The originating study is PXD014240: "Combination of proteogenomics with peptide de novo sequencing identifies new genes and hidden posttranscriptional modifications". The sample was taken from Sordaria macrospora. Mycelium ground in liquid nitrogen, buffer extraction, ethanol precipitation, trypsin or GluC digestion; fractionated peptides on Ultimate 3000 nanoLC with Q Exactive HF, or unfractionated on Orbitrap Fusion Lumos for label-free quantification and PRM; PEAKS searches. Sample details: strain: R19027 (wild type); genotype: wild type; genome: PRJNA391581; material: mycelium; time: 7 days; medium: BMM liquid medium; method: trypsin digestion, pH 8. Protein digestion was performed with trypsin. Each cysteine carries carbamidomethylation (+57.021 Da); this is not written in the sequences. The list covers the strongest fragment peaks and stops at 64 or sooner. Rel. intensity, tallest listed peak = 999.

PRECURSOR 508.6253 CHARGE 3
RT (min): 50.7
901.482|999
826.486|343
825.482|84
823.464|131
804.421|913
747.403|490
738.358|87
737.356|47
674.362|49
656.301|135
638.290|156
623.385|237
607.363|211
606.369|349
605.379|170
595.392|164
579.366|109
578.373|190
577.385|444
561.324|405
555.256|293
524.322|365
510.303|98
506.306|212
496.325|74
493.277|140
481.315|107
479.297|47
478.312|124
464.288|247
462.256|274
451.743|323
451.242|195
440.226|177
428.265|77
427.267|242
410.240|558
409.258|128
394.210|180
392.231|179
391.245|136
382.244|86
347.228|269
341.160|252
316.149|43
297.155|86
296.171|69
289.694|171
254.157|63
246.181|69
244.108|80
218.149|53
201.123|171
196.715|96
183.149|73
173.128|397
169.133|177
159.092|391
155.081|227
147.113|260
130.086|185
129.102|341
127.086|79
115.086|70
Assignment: QGKLPVPGWVDTVK - 99%
Explained intensity: 68%; Taxon: Sordaria macrospora
Fragment ions: [(147.113, "y1"), (246.181, "y2"), (347.228, "y3"), (462.256, "y4"), (561.324, "y5"), (747.403, "y6"), (804.421, "y7"), (901.482, "y8"), (451.242, "y8²⁺"), (427.267, "b4"), (524.322, "b5"), (623.385, "b6"), (129.102, "y1-H2O"), (130.086, "y1-NH3"), (296.171, "b3-H2O"), (297.155, "b3-NH3"), (409.258, "b4-H2O"), (410.240, "b4-NH3"), (506.306, "b5-H2O"), (605.379, "b6-H2O"), (606.369, "b6-NH3"), (496.325, "a5"), (595.392, "a6"), (127.086, "int(PG-CO)"), (155.081, "int(PG)"), (173.128, "int(TV-CO)"), (201.123, "int(TV)"), (244.108, "int(GW)"), (316.149, "int(VDT)"), (341.160, "int(PGW)"), (440.226, "int(VPGW)"), (555.256, "int(PGWVD)"), (656.301, "int(PGWVDT)"), (159.092, "imm W")]